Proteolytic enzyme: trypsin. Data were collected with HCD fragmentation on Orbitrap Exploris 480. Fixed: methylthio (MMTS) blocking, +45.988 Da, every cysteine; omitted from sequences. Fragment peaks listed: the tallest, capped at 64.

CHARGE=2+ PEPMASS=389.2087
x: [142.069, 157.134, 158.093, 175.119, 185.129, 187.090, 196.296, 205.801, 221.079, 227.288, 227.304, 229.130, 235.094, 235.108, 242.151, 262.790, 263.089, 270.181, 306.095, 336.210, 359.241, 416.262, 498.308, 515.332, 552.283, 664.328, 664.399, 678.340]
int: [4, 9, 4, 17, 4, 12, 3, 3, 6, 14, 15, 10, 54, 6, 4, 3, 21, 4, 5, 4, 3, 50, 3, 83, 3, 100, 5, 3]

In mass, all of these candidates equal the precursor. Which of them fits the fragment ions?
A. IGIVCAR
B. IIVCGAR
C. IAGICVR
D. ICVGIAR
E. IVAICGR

D; ICVGIAR. Matched b and y fragment ions: 2 for A, 2 for B, 4 for C, 6 for D and 2 for E.

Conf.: 99%
Peak labels: 175.119 = y1, 359.241 = y3, 416.262 = y4, 515.332 = y5, 664.328 = y6, 263.089 = b2, 158.093 = y1-NH3, 229.130 = y2-NH3, 498.308 = y5-NH3, 235.094 = a2, 157.134 = int(IA-CO), 185.129 = int(IA), 242.151 = int(GIA), 270.181 = int(VGI), 306.095 = int(CVG)